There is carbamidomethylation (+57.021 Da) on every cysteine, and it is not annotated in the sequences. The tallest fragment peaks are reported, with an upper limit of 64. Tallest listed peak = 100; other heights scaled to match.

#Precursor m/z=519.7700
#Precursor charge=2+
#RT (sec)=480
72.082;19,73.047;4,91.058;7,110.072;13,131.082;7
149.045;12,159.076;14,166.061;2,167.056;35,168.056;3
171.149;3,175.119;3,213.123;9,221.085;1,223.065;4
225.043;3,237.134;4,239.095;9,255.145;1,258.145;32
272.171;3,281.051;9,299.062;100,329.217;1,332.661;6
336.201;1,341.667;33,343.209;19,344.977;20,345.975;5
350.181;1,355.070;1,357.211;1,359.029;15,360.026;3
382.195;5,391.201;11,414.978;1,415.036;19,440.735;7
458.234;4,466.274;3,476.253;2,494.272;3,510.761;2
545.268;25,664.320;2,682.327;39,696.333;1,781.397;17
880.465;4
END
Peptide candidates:
1. SAVVHSDAPR, 99%
Mods: none
Monoisotopic mass: 1037.5254 Da
Precursor error: +0.0 ppm
Source protein: Nitroreductase domain-containing protein (FRAAL1586, Q0RQD4)
Organism: Frankia alni
Residues the ladder does not order: none
Ion assignments: 682.327 is y6, 341.667 is y6^2, 258.145 is b3, 545.268 is y5, 343.209 is y3, 72.082 is imm. V, 781.397 is y7, 159.076 is b2, 110.072 is imm. H, 391.201 is y7^2, 440.735 is y8^2, 131.082 is a2, 332.661 is y6-H2O^2, 382.195 is y7-H2O^2, 237.134 is internal VH, 458.234 is y4, 880.465 is y8, 494.272 is b5, 466.274 is a5, 272.171 is y2, 175.119 is y1, 510.761 is parent-H2O^2, 476.253 is y9^2, 664.320 is y6-H2O, 255.145 is y2-NH3, 336.201 is internal VVH, 696.333 is b7, 357.211 is b4, 329.217 is a4

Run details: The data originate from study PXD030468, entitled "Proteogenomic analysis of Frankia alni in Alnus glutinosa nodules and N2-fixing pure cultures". Organism(s): Frankia alni. Proteogenomic comparison of the nitrogen-fixing actinobacterium Frankia alni in symbiosis (Alnus glutinosa root nodules, 21 days after inoculation) with nitrogen-replete pure cultures grown on propionate and ammonium. Proteins were quantified by spectral counting to find those more or less abundant in nodules. The proteins were cleaved with trypsin. The spectra were recorded on Q Exactive HF.